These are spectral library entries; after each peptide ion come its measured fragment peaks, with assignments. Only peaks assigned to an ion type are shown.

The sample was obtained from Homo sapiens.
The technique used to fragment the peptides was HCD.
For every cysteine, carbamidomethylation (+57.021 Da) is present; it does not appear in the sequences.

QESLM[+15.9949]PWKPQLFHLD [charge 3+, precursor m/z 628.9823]
110.072; 542 (Imm-H)
120.081; 136 (Imm-F)
159.092; 143 (Imm-W)
173.129; 138 (int SL-CO)
201.124; 93 (int SL)
226.119; 171 (int PQ)
230.114; 142 (a2)
240.099; 121 (b2-H2O)
241.082; 97 (b2-NH3)
247.130; 161 (y2)
251.151; 159 (int HL)
256.145; 465 (int PW-CO)
258.109; 93 (b2)
284.139; 622 (int PW)
285.138; 154 (int FH)
315.183; 92 (int WK)
327.131; 101 (b3-H2O)
328.114; 161 (b3-NH3)
339.204; 133 (int PQL)
384.189; 386 (y3)
398.219; 136 (int LFH)
412.234; 226 (int PWK)
435.229; 115 (y7 2+)
440.215; 145 (b4-H2O)
441.199; 374 (b4-NH3)
486.272; 124 (int PQLF)
499.279; 101 (y8 2+)
531.258; 130 (y4)
587.250; 448 (b5-H2O)
622.979; 145 (precursor-H2O 3+)
640.844; 437 (y10 2+)
644.340; 112 (y5)
682.362; 76 (y11-CH4SO 2+)
714.370; 89 (y11 2+)
736.413; 235 (int PQLFHL)
810.905; 75 (b13-H2O 2+)
869.452; 999 (y7)
997.547; 233 (y8)
1280.685; 138 (y10)
Reliability: 0.99

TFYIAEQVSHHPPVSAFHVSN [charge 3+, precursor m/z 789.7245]
110.072; 387 (Imm-H)
120.081; 174 (Imm-F)
136.076; 259 (Imm-Y)
220.093; 81 (y2)
221.129; 999 (a2)
237.136; 35 (int HV)
249.124; 638 (b2)
249.160; 119 (int YI-CO)
277.156; 35 (int YI)
412.187; 342 (b3)
456.221; 97 (y4)
527.771; 85 (y10 2+)
707.017; 31 (y19 3+)
707.350; 62 (y19 3+ isotope)
757.879; 33 (y14 2+)
761.365; 77 (y7)
803.912; 32 (b14 2+)
882.939; 57 (b16 2+)
886.435; 104 (y16 2+)
921.948; 222 (y17 2+)
956.465; 198 (b17 2+)
978.486; 135 (y18 2+)
1037.513; 83 (y10-NH3)
1051.509; 64 (y19-NH3 2+)
1054.532; 270 (y10)
1060.021; 156 (y19 2+)
1313.628; 71 (b11)
Reliability: 0.99